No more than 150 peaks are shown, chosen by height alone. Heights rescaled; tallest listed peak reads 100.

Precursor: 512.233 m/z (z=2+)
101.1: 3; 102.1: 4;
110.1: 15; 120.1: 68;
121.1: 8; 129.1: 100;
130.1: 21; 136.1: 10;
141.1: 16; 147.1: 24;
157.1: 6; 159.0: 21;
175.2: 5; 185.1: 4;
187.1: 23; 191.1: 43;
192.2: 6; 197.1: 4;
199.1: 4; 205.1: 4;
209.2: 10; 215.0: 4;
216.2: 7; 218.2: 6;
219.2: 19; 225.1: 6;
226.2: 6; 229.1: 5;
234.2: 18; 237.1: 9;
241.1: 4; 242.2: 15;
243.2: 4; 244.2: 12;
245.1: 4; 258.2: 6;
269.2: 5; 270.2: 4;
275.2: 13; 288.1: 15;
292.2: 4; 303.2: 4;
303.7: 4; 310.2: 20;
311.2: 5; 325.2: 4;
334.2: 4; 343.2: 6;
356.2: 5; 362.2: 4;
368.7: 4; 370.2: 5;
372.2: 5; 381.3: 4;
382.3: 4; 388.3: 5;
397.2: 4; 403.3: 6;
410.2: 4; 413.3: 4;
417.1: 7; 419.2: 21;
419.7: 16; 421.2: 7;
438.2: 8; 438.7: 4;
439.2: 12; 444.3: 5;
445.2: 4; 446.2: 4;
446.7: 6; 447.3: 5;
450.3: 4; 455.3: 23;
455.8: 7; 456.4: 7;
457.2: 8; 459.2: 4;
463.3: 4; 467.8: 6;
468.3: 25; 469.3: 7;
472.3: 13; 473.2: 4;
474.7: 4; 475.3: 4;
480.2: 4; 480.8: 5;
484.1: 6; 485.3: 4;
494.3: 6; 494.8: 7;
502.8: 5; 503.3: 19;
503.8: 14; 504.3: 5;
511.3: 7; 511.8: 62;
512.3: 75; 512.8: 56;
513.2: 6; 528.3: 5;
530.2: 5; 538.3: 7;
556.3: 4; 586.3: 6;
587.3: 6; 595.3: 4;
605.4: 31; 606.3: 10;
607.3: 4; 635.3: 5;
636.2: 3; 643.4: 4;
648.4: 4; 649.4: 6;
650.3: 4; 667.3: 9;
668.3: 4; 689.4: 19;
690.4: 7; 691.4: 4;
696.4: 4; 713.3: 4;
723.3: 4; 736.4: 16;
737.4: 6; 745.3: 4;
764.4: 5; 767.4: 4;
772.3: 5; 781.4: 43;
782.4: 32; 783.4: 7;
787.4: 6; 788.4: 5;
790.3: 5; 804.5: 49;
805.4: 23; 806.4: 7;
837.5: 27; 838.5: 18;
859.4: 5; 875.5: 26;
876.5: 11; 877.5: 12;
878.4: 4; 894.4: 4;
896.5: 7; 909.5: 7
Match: GETMHSFSK
How sure: 99%
Modifications: none | Elemental formula: C43H66N12O15S | Calculated mass: 1022.4491 Da | Matched intensity: 33% | Bond coverage: 7 of 8 | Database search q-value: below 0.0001
Peaks accounted for: 110.1 [Imm-H], 120.1 [Imm-F], 129.1 [y1-H2O], 147.1 [y1], 159.0 [a2], 187.1 [b2], 216.2 [y2-H2O], 234.2 [y2], 288.1 [b3], 381.3 [y3], 419.2 [b4], 439.2 [b8²⁺], 450.3 [y4-H2O], 468.3 [y4], 469.3 [y4 isotope], 503.3 [precursor-H2O²⁺], 538.3 [b5-H2O], 556.3 [b5], 587.3 [y5-H2O], 605.4 [y5], 606.3 [y5 isotope], 643.4 [b6], 736.4 [y6], 737.4 [y6 isotope], 772.3 [b7-H2O], 790.3 [b7], 837.5 [y7], 838.5 [y7 isotope], 859.4 [b8-H2O], 877.5 [b8], 878.4 [b8 isotope]

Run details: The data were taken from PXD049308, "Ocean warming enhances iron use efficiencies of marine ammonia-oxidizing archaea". Material from Nitrosopumilus maritimus SCM1 was analysed. Peptides were generated by digestion with trypsin. Which instrument? Orbitrap Fusion. MS2 resolution: low (0.5 m/z tolerance).